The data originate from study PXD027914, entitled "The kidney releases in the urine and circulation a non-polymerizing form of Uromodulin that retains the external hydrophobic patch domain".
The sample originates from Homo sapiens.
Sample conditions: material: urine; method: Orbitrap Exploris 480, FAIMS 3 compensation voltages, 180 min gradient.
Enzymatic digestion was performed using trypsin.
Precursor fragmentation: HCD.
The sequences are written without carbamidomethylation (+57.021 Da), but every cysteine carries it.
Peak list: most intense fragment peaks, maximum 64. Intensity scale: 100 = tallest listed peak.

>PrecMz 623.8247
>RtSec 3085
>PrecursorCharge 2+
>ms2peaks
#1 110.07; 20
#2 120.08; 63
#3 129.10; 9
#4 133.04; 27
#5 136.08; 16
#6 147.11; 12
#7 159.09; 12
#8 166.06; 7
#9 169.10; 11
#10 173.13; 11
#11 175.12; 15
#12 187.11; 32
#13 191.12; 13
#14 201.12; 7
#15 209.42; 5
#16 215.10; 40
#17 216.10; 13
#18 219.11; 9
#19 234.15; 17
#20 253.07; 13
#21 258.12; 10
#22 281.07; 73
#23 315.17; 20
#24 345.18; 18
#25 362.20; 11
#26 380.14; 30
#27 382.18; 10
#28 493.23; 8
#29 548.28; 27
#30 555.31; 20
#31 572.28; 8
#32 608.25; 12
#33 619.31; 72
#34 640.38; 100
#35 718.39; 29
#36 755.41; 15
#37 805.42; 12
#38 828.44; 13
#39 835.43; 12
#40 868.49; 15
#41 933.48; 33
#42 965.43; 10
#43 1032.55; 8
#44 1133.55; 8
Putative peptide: VDVSQVAWQSK
Probability correct: 0.99
Could also be: none
Precursor error: -0.4 ppm | Matched intensity: 38% | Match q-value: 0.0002 | Order taken from the database: V1-D2, S4-Q5
Ions assigned:
129.10  y1-H2O
147.11  y1
159.09  imm W
187.11  a2
215.10  b2
234.15  y2
315.17  VSQ internal
345.18  y3-NH3
362.20  y3
548.28  y4
619.31  y5
718.39  y6
828.44  y7-H2O
933.48  y8
1032.55  y9